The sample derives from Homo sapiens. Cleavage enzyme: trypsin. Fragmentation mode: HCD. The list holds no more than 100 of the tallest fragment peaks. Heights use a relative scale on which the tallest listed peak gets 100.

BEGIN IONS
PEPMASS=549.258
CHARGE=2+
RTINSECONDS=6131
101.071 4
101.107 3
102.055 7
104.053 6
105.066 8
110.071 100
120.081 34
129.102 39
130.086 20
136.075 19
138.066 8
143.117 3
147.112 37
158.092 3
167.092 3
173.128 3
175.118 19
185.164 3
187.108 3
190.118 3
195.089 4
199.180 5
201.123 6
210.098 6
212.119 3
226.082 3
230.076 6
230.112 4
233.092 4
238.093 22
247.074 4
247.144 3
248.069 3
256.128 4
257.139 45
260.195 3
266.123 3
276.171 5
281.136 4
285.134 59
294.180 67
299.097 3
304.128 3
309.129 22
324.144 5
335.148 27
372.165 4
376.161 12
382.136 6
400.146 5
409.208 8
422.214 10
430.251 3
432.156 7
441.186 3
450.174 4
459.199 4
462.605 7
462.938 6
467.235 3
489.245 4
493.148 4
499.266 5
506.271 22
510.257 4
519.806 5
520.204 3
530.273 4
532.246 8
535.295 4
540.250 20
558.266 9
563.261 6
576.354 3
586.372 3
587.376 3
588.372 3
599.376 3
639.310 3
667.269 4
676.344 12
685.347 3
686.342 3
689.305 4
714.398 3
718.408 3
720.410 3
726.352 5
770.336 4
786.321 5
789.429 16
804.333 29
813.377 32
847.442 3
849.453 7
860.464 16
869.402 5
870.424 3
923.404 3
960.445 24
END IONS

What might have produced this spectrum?
* HFSSVMDFK (very strong)

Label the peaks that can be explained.
m/z 101.107: immonium K
m/z 104.053: immonium M
m/z 110.071: immonium H
m/z 120.081: immonium F
m/z 129.102: y1-H2O
m/z 130.086: y1-NH3
m/z 147.112: y1
m/z 187.108: int SV
m/z 247.074: int MD
m/z 257.139: a2
m/z 276.171: y2-H2O
m/z 285.134: b2
m/z 294.180: y2
m/z 372.165: b3
m/z 409.208: y3
m/z 441.186: b4-H2O
m/z 459.199: b4
m/z 530.273: a5
m/z 540.250: y4
m/z 558.266: b5
m/z 639.310: y5
m/z 689.305: b6
m/z 726.352: y6
m/z 786.321: b7-H2O
m/z 804.333: b7
m/z 813.377: y7
m/z 960.445: y8

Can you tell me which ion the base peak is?
What appears at m/z 110.071 is immonium H, namely the immonium ion of histidine.

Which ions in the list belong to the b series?
b2, b3, b4, b5, b6 and b7.